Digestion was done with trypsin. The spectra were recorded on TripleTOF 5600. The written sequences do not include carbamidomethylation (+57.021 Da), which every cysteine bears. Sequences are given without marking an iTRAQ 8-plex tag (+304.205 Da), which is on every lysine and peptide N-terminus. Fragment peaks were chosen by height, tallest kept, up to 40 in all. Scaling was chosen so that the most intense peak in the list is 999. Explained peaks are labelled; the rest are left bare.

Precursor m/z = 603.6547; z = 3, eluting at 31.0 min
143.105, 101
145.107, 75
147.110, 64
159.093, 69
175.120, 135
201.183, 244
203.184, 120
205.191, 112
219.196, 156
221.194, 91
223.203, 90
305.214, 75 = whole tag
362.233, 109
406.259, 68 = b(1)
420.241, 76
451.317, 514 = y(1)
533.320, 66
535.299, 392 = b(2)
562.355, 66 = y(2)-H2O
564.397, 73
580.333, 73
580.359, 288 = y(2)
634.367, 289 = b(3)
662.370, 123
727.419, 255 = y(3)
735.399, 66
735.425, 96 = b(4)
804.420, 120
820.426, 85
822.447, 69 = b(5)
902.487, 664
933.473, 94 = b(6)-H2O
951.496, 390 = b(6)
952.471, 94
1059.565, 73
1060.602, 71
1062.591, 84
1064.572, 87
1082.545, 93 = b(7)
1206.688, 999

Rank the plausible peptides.
TEVTSEMFEK
Confidence in the match: 99%

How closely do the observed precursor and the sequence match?
Expected m/z 603.6569; deviation -3.6 ppm.

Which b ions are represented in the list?
b1, b2, b3, b4, b5, b6 and b7.